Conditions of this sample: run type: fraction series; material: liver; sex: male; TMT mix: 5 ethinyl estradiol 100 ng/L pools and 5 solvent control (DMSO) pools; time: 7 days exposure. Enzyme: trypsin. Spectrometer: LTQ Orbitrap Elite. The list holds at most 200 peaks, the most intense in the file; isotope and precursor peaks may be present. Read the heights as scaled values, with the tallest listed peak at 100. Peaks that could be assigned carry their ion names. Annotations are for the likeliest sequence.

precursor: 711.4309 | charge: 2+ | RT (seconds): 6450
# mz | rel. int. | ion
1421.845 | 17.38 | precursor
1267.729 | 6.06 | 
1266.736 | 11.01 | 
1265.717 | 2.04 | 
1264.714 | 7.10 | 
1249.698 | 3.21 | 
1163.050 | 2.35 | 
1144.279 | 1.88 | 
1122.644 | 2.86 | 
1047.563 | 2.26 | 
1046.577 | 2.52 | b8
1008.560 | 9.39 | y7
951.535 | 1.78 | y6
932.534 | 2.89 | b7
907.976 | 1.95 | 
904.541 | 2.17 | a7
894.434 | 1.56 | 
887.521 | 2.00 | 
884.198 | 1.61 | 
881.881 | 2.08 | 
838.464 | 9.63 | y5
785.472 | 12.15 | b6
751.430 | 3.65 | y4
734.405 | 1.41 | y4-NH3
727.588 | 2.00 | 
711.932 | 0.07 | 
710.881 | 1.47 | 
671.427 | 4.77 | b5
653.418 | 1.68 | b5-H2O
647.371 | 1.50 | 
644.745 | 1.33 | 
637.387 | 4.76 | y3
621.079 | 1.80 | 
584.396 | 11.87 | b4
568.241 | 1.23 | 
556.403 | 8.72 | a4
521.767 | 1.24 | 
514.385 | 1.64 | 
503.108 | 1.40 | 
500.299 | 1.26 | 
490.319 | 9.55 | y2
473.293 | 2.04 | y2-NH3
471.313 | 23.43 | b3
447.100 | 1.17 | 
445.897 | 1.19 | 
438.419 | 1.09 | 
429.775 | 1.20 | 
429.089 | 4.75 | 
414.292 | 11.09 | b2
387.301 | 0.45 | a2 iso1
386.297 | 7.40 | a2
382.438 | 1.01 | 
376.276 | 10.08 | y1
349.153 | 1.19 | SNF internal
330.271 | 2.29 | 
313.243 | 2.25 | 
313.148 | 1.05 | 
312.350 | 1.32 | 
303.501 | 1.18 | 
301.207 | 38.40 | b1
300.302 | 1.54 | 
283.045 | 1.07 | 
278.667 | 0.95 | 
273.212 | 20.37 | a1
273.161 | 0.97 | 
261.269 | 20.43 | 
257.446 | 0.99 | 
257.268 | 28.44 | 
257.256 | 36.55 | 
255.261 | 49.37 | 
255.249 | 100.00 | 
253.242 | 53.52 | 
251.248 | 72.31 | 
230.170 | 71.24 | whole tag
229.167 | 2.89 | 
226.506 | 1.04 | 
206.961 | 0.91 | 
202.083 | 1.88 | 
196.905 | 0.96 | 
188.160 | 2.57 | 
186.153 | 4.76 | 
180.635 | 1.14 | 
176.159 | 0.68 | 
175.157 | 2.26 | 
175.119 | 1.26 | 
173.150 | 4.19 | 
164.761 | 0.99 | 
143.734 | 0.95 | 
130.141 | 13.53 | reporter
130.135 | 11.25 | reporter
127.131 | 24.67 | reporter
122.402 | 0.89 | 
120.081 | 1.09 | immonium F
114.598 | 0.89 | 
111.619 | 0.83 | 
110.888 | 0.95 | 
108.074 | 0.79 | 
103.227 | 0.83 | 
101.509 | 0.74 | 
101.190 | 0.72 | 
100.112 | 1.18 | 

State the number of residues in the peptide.
Its length is 9 residues.

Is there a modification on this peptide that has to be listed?
Yes. What should be reported: a TMT 6/10/11-plex tag on the N-terminus and a TMT 6/10/11-plex tag on K9.

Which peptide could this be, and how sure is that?
1. [+229.1629]-AIGISNFNK[+229.1629] 99%

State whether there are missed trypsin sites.
Missed sites: 0.

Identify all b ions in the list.
b1, b2, b3, b4, b5, b6, b7 and b8.

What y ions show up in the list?
y1, y2, y3, y4, y5, y6 and y7.